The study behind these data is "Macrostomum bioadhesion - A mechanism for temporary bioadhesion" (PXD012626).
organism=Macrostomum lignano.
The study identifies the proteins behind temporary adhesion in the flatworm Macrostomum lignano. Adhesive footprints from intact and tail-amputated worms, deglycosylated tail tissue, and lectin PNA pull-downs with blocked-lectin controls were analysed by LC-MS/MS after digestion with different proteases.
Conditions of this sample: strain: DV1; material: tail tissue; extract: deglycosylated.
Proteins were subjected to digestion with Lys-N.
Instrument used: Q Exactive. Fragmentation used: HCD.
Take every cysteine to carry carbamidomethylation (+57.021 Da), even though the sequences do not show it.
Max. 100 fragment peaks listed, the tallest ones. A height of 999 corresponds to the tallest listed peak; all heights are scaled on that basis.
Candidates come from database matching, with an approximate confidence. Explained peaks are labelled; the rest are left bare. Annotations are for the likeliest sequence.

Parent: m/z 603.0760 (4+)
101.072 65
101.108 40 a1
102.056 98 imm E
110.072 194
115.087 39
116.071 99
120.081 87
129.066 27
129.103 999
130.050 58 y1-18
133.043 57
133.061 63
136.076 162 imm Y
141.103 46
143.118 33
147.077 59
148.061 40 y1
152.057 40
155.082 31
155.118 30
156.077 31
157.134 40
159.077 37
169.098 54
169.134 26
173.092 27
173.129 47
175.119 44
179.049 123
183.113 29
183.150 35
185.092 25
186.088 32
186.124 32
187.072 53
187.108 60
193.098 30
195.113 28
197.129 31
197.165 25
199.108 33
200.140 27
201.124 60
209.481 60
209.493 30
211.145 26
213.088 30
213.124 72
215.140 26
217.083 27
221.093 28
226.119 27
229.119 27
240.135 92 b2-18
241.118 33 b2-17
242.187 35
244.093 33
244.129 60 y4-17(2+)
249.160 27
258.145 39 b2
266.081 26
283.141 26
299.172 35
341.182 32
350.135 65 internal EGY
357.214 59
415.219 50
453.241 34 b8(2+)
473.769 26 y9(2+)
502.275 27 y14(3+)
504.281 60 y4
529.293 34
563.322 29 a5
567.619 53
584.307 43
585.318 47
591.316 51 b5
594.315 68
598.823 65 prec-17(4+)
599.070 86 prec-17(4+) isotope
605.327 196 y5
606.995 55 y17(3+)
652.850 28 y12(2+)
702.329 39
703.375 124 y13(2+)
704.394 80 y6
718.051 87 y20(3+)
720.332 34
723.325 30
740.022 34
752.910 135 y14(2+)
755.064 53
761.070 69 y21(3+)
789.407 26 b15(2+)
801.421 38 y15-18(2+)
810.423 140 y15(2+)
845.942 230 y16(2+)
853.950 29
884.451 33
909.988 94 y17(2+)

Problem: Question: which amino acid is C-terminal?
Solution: The residue is glutamate (E).

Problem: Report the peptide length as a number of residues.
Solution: It has 22 residues.

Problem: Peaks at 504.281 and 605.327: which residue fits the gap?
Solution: Observed 101.046, residue mass 101.048, matched to threonine (T).

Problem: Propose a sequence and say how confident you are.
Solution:
1) KEGYIKADVTSRDGGKVTVRTE, probability 99%